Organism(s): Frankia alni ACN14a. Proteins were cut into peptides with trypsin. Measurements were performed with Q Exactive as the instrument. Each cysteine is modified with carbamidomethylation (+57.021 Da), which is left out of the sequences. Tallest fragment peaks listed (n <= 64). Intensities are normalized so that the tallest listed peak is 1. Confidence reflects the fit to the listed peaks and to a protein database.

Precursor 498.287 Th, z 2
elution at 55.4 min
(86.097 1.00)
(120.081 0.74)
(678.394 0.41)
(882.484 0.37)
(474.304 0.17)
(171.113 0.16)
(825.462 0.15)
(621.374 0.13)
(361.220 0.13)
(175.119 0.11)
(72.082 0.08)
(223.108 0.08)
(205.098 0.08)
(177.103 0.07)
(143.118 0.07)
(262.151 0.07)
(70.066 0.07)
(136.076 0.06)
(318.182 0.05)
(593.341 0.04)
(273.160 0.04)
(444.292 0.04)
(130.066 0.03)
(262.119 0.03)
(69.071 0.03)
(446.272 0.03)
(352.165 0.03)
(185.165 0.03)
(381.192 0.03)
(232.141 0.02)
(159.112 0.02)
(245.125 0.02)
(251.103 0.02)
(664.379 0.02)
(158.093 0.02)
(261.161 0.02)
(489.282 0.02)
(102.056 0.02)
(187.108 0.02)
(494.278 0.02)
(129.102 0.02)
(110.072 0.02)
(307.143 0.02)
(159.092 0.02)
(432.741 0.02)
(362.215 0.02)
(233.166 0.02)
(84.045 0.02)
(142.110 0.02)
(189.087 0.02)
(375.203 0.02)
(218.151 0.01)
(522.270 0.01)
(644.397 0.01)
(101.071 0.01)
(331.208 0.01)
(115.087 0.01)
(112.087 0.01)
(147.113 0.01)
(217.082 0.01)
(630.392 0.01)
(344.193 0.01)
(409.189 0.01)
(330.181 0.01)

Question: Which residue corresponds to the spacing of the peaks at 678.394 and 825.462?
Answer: The gap is 147.068, which matches phenylalanine (F), residue mass 147.068.

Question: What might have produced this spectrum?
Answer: IGFGFLVSR (confidence 99%)

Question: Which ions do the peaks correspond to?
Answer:
* 86.097 = imm. L/I
* 120.081 = imm. F
* 678.394 = y6
* 882.484 = y8
* 474.304 = y4
* 171.113 = b2
* 825.462 = y7
* 621.374 = y5
* 361.220 = y3
* 175.119 = y1
* 72.082 = imm. V
* 205.098 = internal GF
* 177.103 = internal GF-CO
* 143.118 = a2
* 262.151 = y2
* 318.182 = b3
* 262.119 = internal GFG
* 352.165 = internal FGF
* 159.112 = internal VS-CO
* 245.125 = y2-NH3
* 158.093 = y1-NH3
* 261.161 = internal FL
* 489.282 = p-H2O^2
* 187.108 = internal VS
* 494.278 = a5
* 432.741 = y8-H2O^2
* 233.166 = internal FL-CO
* 375.203 = b4
* 522.270 = b5
* 112.087 = imm. R-NH3
* 344.193 = y3-NH3
* 409.189 = internal GFGF

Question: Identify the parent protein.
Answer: MutT-family protein (FRAAL2463, Q0RMY4), residues 73 to 81.

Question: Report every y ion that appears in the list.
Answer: y1, y2, y3, y4, y5, y6, y7 and y8.